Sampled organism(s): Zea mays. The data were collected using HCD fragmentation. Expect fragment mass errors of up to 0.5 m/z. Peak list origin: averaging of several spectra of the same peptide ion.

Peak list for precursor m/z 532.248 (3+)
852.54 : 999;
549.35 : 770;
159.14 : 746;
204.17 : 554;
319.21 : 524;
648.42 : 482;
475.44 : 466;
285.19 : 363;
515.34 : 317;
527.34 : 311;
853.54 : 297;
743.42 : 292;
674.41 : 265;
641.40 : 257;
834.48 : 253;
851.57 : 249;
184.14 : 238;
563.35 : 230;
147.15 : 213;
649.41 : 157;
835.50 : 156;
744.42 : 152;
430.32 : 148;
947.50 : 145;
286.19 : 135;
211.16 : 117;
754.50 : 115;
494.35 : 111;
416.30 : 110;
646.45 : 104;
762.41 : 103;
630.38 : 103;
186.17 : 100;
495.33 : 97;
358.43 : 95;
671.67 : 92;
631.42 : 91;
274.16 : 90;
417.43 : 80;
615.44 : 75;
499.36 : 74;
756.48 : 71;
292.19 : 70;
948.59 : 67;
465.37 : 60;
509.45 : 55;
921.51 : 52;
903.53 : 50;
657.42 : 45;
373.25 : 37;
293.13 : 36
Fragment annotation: 549.35 is y5 | 159.14 is immonium W | 204.17 is y2 | 319.21 is y3 | 648.42 is y6 | 285.19 is b2 | 527.34 is b5 | 743.42 is b7-H2O | 674.41 is b6 | 834.48 is y7 | 147.15 is y1 | 649.41 is y6 M+1 | 835.50 is y7 M+1 | 744.42 is b7-H2O M+1 | 430.32 is y4-H2O | 947.50 is b8 | 186.17 is y2-H2O | 499.36 is a5 | 948.59 is b8 M+1 | 465.37 is b8-H2O++ | 921.51 is y8 | 903.53 is y8-H2O | 657.42 is b6-NH3
Possible identities:
1. FHGGQFSWVTEN(deam)GK | 99%
Chemical formula: C73H99N19O22; Theoretical neutral mass: 1593.7212 Da; Backbone bonds with an ion: 9 of 13; Order not fixed by the main ion series: F1-H2, G3-Q5, T10-E11